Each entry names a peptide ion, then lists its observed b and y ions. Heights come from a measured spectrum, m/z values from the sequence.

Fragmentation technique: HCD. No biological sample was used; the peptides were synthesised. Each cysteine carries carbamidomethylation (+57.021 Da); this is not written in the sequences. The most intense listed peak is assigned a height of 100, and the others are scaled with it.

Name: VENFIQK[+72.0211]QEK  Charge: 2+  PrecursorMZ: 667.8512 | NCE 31
pk 147.113 33 (y1)
pk 229.118 78 (b2)
pk 276.155 22 (y2)
pk 343.161 63 (b3)
pk 404.214 21 (y3)
pk 423.240 7 (y6²⁺)
pk 490.230 15 (b4)
pk 496.774 3 (y7²⁺)
pk 530.277 4 (b8²⁺)
pk 594.798 2 (b9²⁺)
pk 603.314 6 (b5)
pk 604.330 80 (y4)
pk 732.389 78 (y5)
pk 845.473 100 (y6)
pk 931.488 5 (b7)
pk 992.541 48 (y7)
pk 1059.547 6 (b8)
pk 1106.584 59 (y8)
pk 1235.627 25 (y9)

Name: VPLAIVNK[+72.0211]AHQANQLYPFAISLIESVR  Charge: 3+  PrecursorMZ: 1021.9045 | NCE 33
pk 175.119 69 (y1)
pk 197.128 28 (b2)
pk 310.213 11 (b3)
pk 381.250 16 (b4)
pk 494.334 12 (b5)
pk 603.346 8 (y5)
pk 754.430 16 (y13²⁺)
pk 778.931 36 (b14²⁺)
pk 803.462 19 (y7)
pk 916.546 10 (y8)
pk 1134.652 28 (y10)
pk 1231.704 100 (y11)
pk 1243.716 13 (b11)
pk 1287.726 87 (b23²⁺)
pk 1394.768 22 (y12)
pk 1395.763 21 (b25²⁺)
pk 1507.852 10 (y13)

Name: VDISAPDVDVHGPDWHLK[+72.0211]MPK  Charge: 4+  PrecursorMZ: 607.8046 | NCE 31
pk 147.113 27 (y1)
pk 215.103 62 (b2)
pk 244.166 52 (y2)
pk 288.165 1 (y4²⁺)
pk 328.187 18 (b3)
pk 375.206 35 (y3)
pk 413.236 15 (y6²⁺)
pk 473.240 2 (y11³⁺)
pk 506.276 27 (y7²⁺)
pk 544.605 1 (y13³⁺)
pk 575.322 14 (y4)
pk 583.309 3 (b6)
pk 603.293 5 (b12²⁺)
pk 640.826 5 (y10²⁺)
pk 648.321 100 (y16³⁺)
pk 672.000 10 (y17³⁺)
pk 688.406 14 (y5)
pk 698.336 2 (b7)
pk 709.356 13 (y11²⁺)
pk 758.890 13 (y12²⁺)
pk 816.404 14 (y13²⁺)
pk 825.465 5 (y6)
pk 865.938 19 (y14²⁺)
pk 923.451 6 (y15²⁺)
pk 971.978 14 (y16²⁺)
pk 1007.496 7 (y17²⁺)
pk 1011.544 5 (y7)
pk 1051.012 13 (y18²⁺)
pk 1107.554 12 (y19²⁺)
pk 1126.571 1 (y8)
pk 1223.624 1 (y9)
pk 1280.646 7 (y10)
pk 1302.632 1 (b13)
pk 1417.704 5 (y11)
pk 1631.800 1 (y13)
pk 1845.895 1 (y15)

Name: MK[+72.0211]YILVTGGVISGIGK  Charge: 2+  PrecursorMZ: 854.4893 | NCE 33
pk 147.113 6 (y1)
pk 204.134 14 (y2)
pk 317.218 4 (y3)
pk 332.164 100 (b2)
pk 374.240 17 (y4)
pk 461.272 33 (y5)
pk 495.227 82 (b3)
pk 574.356 18 (y6)
pk 608.311 17 (b4)
pk 673.424 3 (y7)
pk 721.395 7 (b5)
pk 730.446 7 (y8)
pk 787.467 25 (y9)
pk 820.464 3 (b6)
pk 888.515 56 (y10)
pk 987.583 43 (y11)
pk 1100.667 46 (y12)
pk 1213.751 24 (y13)
pk 1376.815 30 (y14)

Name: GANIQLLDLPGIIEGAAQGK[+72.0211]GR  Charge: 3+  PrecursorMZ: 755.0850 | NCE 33
pk 129.066 10 (b2)
pk 175.119 17 (y1)
pk 232.140 16 (y2)
pk 243.109 37 (b3)
pk 309.172 3 (y5²⁺)
pk 344.690 3 (y6²⁺)
pk 356.193 18 (b4)
pk 432.257 8 (y3)
pk 484.251 7 (b5)
pk 489.278 60 (y4)
pk 597.336 14 (b6)
pk 617.337 33 (y5)
pk 663.362 10 (y13²⁺)
pk 688.374 49 (y6)
pk 710.420 6 (b7)
pk 759.411 22 (y7)
pk 816.432 100 (y8)
pk 825.446 8 (b8)
pk 890.502 2 (y17²⁺)
pk 938.531 12 (b9)
pk 945.475 76 (y9)
pk 1035.583 2 (b10)
pk 1058.559 38 (y10)
pk 1092.605 12 (b11)
pk 1171.643 3 (y11)
pk 1205.689 8 (b12)
pk 1228.664 7 (y12)
pk 1325.717 21 (y13)
pk 1553.828 2 (y15)

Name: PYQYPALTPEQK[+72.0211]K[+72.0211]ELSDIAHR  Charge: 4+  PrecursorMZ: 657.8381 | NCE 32
pk 156.593 1 (y2²⁺)
pk 175.119 36 (y1)
pk 192.111 3 (y3²⁺)
pk 248.653 2 (y4²⁺)
pk 261.123 15 (b2)
pk 306.167 2 (y5²⁺)
pk 312.178 23 (y2)
pk 314.166 3 (y8³⁺)
pk 349.683 10 (y6²⁺)
pk 383.215 35 (y3)
pk 389.182 33 (b3)
pk 406.225 8 (y7²⁺)
pk 447.577 1 (y10³⁺)
pk 470.746 1 (y8²⁺)
pk 496.299 24 (y4)
pk 552.245 40 (b4)
pk 565.628 36 (y13³⁺)
pk 570.804 3 (y9²⁺)
pk 599.311 4 (y14³⁺)
pk 611.326 22 (y5)
pk 644.331 9 (b15³⁺)
pk 649.298 16 (b5)
pk 670.862 5 (y10²⁺)
pk 673.342 4 (b16³⁺)
pk 698.358 48 (y6)
pk 720.335 63 (b6)
pk 734.891 7 (y11²⁺)
pk 744.872 2 (b12²⁺)
pk 799.413 6 (y12²⁺)
pk 811.442 22 (y7)
pk 833.419 28 (b7)
pk 844.431 1 (y20³⁺)
pk 847.939 100 (y13²⁺)
pk 898.463 18 (y14²⁺)
pk 909.451 1 (b14²⁺)
pk 934.467 6 (b8)
pk 940.485 22 (y8)
pk 955.005 4 (y15²⁺)
pk 990.523 3 (y16²⁺)
pk 1009.509 1 (b16²⁺)
pk 1031.520 2 (b9)
pk 1140.601 14 (y9)
pk 1160.562 1 (b10)
pk 1288.621 1 (b11)
pk 1340.717 7 (y10)
pk 1468.775 1 (y11)
pk 1597.818 1 (y12)
pk 1694.871 1 (y13)

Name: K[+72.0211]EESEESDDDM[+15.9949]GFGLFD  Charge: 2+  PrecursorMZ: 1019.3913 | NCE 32
pk 281.113 100 (y2)
pk 330.166 30 (b2)
pk 394.197 4 (y3)
pk 451.219 9 (y4)
pk 459.209 28 (b3)
pk 546.241 9 (b4)
pk 598.287 4 (y5)
pk 618.723 3 (b10²⁺)
pk 655.309 7 (y6)
pk 675.283 11 (b5)
pk 692.241 10 (b11²⁺)
pk 720.751 3 (b12²⁺)
pk 794.286 3 (b13²⁺)
pk 802.344 5 (y7)
pk 804.326 16 (b6)
pk 822.796 8 (b14²⁺)
pk 879.338 2 (b15²⁺)
pk 891.358 5 (b7)
pk 917.371 2 (y8)
pk 1006.385 2 (b8)
pk 1121.412 2 (b9)
pk 1234.457 2 (y11)
pk 1236.439 5 (b10)
pk 1363.500 1 (y12)
pk 1383.474 2 (b11)
pk 1440.495 11 (b12)
pk 1587.564 2 (b13)
pk 1644.585 1 (b14)

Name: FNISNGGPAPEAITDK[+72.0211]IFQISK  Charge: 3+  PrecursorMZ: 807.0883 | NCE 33
pk 147.113 75 (y1)
pk 234.145 73 (y2)
pk 262.119 82 (b2)
pk 347.229 43 (y3)
pk 375.203 13 (b3)
pk 462.235 7 (b4)
pk 468.282 7 (y7²⁺)
pk 475.287 38 (y4)
pk 576.319 5 (y9²⁺)
pk 622.356 90 (y5)
pk 633.299 3 (b6)
pk 690.321 15 (b7)
pk 735.440 45 (y6)
pk 781.427 15 (y13²⁺)
pk 858.410 35 (b9)
pk 922.494 4 (y17²⁺)
pk 935.556 38 (y7)
pk 1023.031 5 (y19²⁺)
pk 1050.583 54 (y8)
pk 1079.573 5 (y20²⁺)
pk 1084.506 14 (b11)
pk 1137.076 11 (b21²⁺)
pk 1151.631 100 (y9)
pk 1155.543 17 (b12)
pk 1264.715 26 (y10)
pk 1268.627 7 (b13)
pk 1335.752 17 (y11)
pk 1464.794 6 (y12)
pk 1484.702 7 (b15)
pk 1561.847 14 (y13)

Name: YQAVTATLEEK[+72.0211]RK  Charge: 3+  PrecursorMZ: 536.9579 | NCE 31
pk 147.113 16 (y1)
pk 292.129 51 (b2)
pk 303.214 4 (y2)
pk 316.690 3 (y4²⁺)
pk 363.166 15 (b3)
pk 437.753 2 (y6²⁺)
pk 462.235 6 (b4)
pk 488.277 45 (y7²⁺)
pk 503.330 5 (y3)
pk 523.796 23 (y8²⁺)
pk 563.282 4 (b5)
pk 574.320 67 (y9²⁺)
pk 623.854 24 (y10²⁺)
pk 632.373 12 (y4)
pk 659.372 100 (y11²⁺)
pk 723.402 16 (y12²⁺)
pk 761.415 18 (y5)
pk 874.499 14 (y6)
pk 975.547 17 (y7)
pk 1046.584 12 (y8)
pk 1147.632 10 (y9)
pk 1246.700 1 (y10)

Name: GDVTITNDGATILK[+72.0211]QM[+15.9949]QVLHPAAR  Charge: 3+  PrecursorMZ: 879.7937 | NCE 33
pk 173.056 6 (b2)
pk 175.119 22 (y1)
pk 246.156 8 (y2)
pk 272.124 20 (b3)
pk 373.172 29 (b4)
pk 414.246 100 (y4)
pk 551.305 38 (y5)
pk 664.389 19 (y6)
pk 740.409 6 (y12²⁺)
pk 763.457 9 (y7)
pk 847.475 4 (y14²⁺)
pk 891.516 12 (y8)
pk 911.504 11 (y16²⁺)
pk 969.017 6 (y17²⁺)
pk 1026.039 6 (y18²⁺)
pk 1038.551 11 (y9)
pk 1076.563 13 (y19²⁺)
pk 1112.568 4 (b20²⁺)
pk 1133.105 5 (y20²⁺)
pk 1166.610 23 (y10)
pk 1366.726 9 (y11)
pk 1479.810 13 (y12)

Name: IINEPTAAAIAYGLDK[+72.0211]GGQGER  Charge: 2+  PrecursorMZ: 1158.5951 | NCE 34
pk 175.119 100 (y1)
pk 227.175 35 (b2)
pk 304.162 35 (y2)
pk 341.218 22 (b3)
pk 1251.596 25 (y11)
pk 1513.790 72 (b15)

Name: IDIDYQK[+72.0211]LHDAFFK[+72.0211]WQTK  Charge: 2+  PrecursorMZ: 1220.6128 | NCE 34
pk 147.113 45 (y1)
pk 229.118 95 (b2)
pk 248.160 84 (y2)
pk 457.229 88 (b4)
pk 562.298 100 (y4)
pk 1242.615 66 (y9)
pk 1379.674 87 (y10)
pk 1492.758 68 (y11)